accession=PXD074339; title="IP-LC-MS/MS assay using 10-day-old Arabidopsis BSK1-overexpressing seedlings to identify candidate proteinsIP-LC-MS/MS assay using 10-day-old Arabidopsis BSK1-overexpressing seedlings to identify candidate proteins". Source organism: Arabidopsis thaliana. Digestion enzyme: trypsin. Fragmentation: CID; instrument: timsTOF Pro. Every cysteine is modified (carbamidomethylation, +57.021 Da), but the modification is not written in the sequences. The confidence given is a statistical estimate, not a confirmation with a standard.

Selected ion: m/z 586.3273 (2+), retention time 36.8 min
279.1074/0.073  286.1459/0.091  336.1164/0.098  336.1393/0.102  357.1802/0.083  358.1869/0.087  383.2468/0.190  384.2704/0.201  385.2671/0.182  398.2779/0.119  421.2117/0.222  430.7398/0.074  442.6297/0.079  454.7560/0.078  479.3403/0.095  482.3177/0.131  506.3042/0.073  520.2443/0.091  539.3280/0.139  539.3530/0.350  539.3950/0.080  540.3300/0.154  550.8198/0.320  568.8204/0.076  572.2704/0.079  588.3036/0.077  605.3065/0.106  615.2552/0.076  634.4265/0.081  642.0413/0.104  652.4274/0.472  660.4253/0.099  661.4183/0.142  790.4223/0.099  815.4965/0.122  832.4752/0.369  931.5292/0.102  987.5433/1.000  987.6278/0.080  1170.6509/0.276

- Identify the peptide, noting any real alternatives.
  ALGDYLGVKVH (firm)

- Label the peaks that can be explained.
  y3 383.2468
y4 482.3177
y5 539.3280
y6 652.4274
y7 815.4965
y9 987.5433
y10 2+ 550.8198
b4 357.1802
b5 520.2443
int LGD 286.1459

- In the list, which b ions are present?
  b4 and b5.